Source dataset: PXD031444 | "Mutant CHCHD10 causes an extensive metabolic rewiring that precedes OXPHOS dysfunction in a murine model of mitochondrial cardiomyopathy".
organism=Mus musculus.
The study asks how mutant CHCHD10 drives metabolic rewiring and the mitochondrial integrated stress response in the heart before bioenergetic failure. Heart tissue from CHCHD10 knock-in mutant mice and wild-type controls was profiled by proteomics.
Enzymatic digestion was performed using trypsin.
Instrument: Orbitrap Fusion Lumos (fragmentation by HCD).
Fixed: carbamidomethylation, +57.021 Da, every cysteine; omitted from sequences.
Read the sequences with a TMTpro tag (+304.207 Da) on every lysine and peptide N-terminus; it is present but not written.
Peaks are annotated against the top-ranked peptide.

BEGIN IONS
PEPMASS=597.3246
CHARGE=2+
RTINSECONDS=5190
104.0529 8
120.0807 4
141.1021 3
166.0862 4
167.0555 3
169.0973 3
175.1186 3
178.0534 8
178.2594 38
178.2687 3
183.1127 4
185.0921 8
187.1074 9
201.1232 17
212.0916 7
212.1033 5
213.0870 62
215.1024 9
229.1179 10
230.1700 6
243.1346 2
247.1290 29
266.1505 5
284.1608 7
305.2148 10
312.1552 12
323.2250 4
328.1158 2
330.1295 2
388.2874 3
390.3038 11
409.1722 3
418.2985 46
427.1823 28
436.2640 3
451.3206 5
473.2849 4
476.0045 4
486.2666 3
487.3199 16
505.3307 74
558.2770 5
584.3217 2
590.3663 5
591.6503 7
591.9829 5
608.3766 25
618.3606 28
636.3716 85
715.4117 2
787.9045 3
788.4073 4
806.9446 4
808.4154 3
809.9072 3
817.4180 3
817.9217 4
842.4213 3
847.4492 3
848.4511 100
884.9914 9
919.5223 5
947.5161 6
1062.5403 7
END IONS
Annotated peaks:
ion	m/z
imm(M)	104.0529
int PD-CO	185.0921
int DV-CO	187.1074
int PD	213.0870
int DV	215.1024
y2-H2O	229.1179
y2	247.1290
intact tag	305.2148
int PDV	312.1552
int DVD	330.1295
a1	390.3038
b1	418.2985
int PDVD	427.1823
b2-H2O	487.3199
b2	505.3307
y5	558.2770
a3	608.3766
b3-H2O	618.3606
b3	636.3716
b4-H2O	715.4117
b5	848.4511
a6	919.5223
b6	947.5161
b7	1062.5403
Putative peptide: ISMPDVDL (prob. 0.98)
PTMs: only the fixed ones
Molecular formula: C46[13C]7H89N9[15N]2O17S
Theoretical neutral mass: 1192.6334 Da
Precursor mass error: +1.0 ppm
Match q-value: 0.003
Protein: AHNAK nucleoprotein (Ahnak, E9Q616)
Measured neutral mass: 1192.635 Da
Order not fixed by the main ion series: P4-D5